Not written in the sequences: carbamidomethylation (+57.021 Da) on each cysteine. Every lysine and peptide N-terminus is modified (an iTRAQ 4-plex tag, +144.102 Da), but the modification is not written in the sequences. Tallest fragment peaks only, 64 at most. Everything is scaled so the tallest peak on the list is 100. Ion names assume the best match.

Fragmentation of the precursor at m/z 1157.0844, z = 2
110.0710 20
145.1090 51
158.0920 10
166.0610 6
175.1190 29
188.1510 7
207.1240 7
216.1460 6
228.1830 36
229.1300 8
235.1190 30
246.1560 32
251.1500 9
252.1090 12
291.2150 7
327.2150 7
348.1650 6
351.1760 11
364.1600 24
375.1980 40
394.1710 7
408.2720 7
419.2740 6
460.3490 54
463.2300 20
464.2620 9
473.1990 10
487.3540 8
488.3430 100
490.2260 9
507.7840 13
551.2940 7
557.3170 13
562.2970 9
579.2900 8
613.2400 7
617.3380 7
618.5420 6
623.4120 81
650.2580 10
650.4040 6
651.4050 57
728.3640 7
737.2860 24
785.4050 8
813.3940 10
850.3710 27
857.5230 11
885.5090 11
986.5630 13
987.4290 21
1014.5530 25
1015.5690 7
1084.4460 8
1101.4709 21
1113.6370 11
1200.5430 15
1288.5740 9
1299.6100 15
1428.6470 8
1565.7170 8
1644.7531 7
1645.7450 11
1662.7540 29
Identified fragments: y1 +R = 175.1190 | y2 +A = 246.1560 | y3 +E = 375.1980 | y4 +D = 490.2260 | y5 +C = 650.2580 | y6 +S = 737.2860 | y7 +L = 850.3710 | y8 +H = 987.4290 | y9 +N = 1101.4709 | y10 +V = 1200.5430 | y11 +V = 1299.6100 | y12 +E = 1428.6470 | y13 +H = 1565.7170 | y14 +P = 1662.7540 | b1 +A = 216.1460 | b2 +K = 488.3430 | b3 +Y = 651.4050 | b5 +PH = 885.5090 | b6 +E = 1014.5530 | b7 +V = 1113.6370 | y1-NH3 = 158.0920 | y2-NH3 = 229.1300 | y4-NH3 = 473.1990 | y9-NH3 = 1084.4460 | y14-H2O = 1644.7531 | y14-NH3 = 1645.7450 | a1 = 188.1510 | a2 = 460.3490 | a3 = 623.4120 | a5 = 857.5230 | a6 = 986.5630 | int PH-CO = 207.1240 | int PH = 235.1190 | int HL = 251.1500 | int NH = 252.1090 | int VNH = 351.1760 | int PHE = 364.1600 | int PHEV = 463.2300 | int VNHL = 464.2620 | int PHEVV = 562.2970 | immonium H = 110.0710 | tag ion = 145.1090
Potential peptides:
- AKYPHEVVNHLSCDEAR - near certain, 99%
Modifications: only the fixed ones
Formula: C94[13C]6H157N29[15N]2O30S
Calculated monoisotopic mass: 2312.1575 Da
Mass error: -1.4 ppm
Intensity explained: 82%
Backbone bonds with an ion: 16 of 16
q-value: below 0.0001
Species: Mus musculus
Observed mass: 2312.154 Da

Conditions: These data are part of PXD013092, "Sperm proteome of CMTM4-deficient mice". The origin of the sample is Mus musculus. The sample: material: sperm; itraq mix: Cmtm4 knockout and wild type. The sample was digested using trypsin. Measured on Q Exactive.